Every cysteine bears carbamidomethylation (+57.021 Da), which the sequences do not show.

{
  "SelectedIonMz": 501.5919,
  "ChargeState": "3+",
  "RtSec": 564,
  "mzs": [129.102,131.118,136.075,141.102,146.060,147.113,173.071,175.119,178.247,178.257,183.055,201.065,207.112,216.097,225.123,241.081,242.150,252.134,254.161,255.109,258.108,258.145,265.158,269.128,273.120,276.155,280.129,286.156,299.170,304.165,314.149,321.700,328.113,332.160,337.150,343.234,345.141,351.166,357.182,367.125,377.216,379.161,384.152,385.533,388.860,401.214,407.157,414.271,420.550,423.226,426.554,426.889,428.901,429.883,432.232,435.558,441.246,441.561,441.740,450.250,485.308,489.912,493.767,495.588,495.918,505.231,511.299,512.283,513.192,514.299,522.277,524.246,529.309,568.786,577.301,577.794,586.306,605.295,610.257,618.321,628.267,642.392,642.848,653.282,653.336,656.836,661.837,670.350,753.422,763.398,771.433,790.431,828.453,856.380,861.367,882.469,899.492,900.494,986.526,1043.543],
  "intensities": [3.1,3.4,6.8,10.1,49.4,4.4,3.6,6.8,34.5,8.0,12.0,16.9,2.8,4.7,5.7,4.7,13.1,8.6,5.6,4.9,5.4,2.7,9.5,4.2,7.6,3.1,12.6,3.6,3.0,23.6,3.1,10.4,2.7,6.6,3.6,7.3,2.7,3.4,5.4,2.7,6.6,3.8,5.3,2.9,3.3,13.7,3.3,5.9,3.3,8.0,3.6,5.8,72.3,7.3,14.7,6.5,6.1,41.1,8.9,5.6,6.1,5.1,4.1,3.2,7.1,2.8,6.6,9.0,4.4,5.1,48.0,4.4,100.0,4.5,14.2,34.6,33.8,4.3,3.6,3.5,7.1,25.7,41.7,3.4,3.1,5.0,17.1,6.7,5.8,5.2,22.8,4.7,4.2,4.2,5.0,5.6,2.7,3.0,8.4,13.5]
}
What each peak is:
mz,ion
529.309,y4
428.901,y11+++
522.277,y9++
642.848,y11++
577.794,y10-NH3++
586.306,y10++
642.392,y5
304.165,a2
771.433,y6
577.301,y10-H2O++
1043.543,y9
242.150,int LQ
321.700,y5++
265.158,y4++
512.283,y4-NH3
441.740,y7-NH3++
986.526,y8
273.120,int QGS
495.918,precursor-NH3+++
332.160,b2
377.216,y6-H2O++
511.299,y4-H2O
441.246,y7-H2O++
753.422,y6-H2O
882.469,y7-NH3
450.250,y7++
254.161,int PR
258.108,int QE
861.367,b7
255.109,int QGS-H2O
216.097,int SQ
147.113,y1
493.767,y8++
495.588,precursor-H2O+++
276.155,y2
129.102,y1-H2O
314.149,b2-H2O
900.494,y7 M+1
299.170,int LQG
899.492,y7
345.141,int SQE
258.145,y2-H2O
Peptide matches: {"W[+31.9898]LQGSQELPREK": "good"}
Mods: dioxidation on W1; Bonds covered: 10 of 11; Measured neutral mass: 1501.754 Da

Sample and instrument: The sample was sourced from Homo sapiens. Experimental condition: material: blood plasma IgG; clinical group: healthy control. Digestion: trypsin. Instrument: Orbitrap Fusion Lumos (fragmentation by HCD).